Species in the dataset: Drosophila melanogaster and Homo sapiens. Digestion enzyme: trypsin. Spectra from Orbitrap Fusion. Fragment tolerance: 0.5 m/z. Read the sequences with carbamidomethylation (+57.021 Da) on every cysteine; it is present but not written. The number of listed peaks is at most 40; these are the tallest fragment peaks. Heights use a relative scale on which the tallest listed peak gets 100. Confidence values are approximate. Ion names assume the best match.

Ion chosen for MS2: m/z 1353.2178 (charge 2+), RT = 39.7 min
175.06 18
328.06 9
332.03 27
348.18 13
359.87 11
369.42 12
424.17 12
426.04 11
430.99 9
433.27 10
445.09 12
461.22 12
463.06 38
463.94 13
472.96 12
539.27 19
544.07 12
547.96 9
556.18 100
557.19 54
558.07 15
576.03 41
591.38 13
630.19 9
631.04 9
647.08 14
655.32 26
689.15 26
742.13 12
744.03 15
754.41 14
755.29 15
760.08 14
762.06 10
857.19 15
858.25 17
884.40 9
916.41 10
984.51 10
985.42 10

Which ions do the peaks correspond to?
175.06 [y1]; 332.03 [b3]; 445.09 [b4-H2O]; 463.06 [b4]; 463.94 [b4 M+1]; 556.18 [y5]; 576.03 [b5]; 655.32 [y6]; 689.15 [b6]; 754.41 [y7]; 762.06 [y14++]; 916.41 [y17++]; 984.51 [y9]

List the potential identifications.
DTDMILANPVLPNDVLTEVVPGNIR
Confidence: 0.99

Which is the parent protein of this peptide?
General transcription and DNA repair factor IIH helicase subunit XPD (Xpd-RA, D3DMG9, Drosophila melanogaster), residues 312 to 336 (other genes whose proteins hold it: 1).

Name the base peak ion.
That peak, m/z 556.18, is y5: the last 5 residues (PGNIR), charge 1+.

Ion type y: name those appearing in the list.
y1, y5, y6, y7, y9, y14 and y17.

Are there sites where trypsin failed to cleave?
No site was missed.